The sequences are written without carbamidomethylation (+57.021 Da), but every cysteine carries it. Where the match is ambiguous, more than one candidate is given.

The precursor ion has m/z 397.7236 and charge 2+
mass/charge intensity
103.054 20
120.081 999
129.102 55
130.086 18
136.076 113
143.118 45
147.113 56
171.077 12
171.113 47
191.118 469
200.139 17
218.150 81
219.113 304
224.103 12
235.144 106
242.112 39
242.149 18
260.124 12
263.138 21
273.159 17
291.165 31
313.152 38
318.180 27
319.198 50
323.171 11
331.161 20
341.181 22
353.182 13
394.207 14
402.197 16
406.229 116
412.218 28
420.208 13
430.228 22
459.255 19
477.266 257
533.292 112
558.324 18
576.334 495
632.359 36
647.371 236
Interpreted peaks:
* 120.08 = Imm-F
* 129.10 = y1-H2O+
* 130.09 = y1-NH3+
* 143.12 = AV-CO internal
* 147.11 = y1+
* 171.11 = AV internal
* 191.12 = a2+
* 200.14 = y2-H2O+
* 218.15 = y2+
* 219.11 = b2+
* 242.11 = AST-H2O internal
* 242.15 = AVA internal
* 260.12 = AST internal
* 318.18 = b3+
* 319.20 = y3+
* 331.16 = ASTA internal
* 406.23 = y4+
* 459.26 = y5-H2O+
* 477.27 = y5+
* 558.32 = y6-H2O+
* 576.33 = y6+
* 647.37 = y7+
First choice: FAVASTAK 99%
PTMs: none
Error: -1.0 ppm
Intensity explained: 84%
Cleavages seen: 7 of 7
Source protein: Succinate--CoA ligase [ADP-forming] subunit beta, mitochondrial (BN1205_093800, A0A0F7V455)
Protein positions: 93-100
Taxon: Toxoplasma gondii
Observed mass: 793.433 Da
Stretches of unproven order: none

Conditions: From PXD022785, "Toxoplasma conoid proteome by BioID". The sample was obtained from Toxoplasma gondii RH. Sample details: strain: RH Δku80 TATi; material: tachyzoites; treatment: biotin; dose: 150 µM; time: 24 h; medium: ED1 medium in human foreskin fibroblasts; extract: streptavidin pulldown. The sample was digested using trypsin. The instrument in this experiment was Q Exactive.